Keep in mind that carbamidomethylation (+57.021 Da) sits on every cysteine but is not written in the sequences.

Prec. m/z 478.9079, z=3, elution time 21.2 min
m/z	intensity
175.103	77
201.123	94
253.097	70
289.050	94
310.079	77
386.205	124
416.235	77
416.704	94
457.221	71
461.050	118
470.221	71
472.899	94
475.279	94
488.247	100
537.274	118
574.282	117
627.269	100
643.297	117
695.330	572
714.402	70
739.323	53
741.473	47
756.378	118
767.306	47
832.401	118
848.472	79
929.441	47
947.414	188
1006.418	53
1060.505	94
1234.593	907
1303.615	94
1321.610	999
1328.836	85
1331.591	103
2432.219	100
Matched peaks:
ion	m/z
y5	537.274
y7 +GT	695.330
y8 +H	832.401
y8(2+)	416.704
y9 +D	947.414
y10 +L	1060.505
y11(2+) +S	574.282
y12 +S	1234.593
y13 +S	1321.610
b2 +LS	201.123
y13-H2O	1303.615
p-H2O(3+)	472.899
DH internal	253.097
Best hit: LSSSLDHGTSSTSR
ID confidence: 0.99
PTMs: none
Molecular formula: C56H95N19O25
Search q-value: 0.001
Precursor neutral mass: 1433.702 Da
Order not shown by the fragments: G8-T9, S10-R14

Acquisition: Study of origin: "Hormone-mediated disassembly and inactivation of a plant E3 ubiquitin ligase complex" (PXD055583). The sample under study is from Arabidopsis thaliana. Digestion enzyme: trypsin. The mass spectrometer used for acquisition was TripleTOF 5600.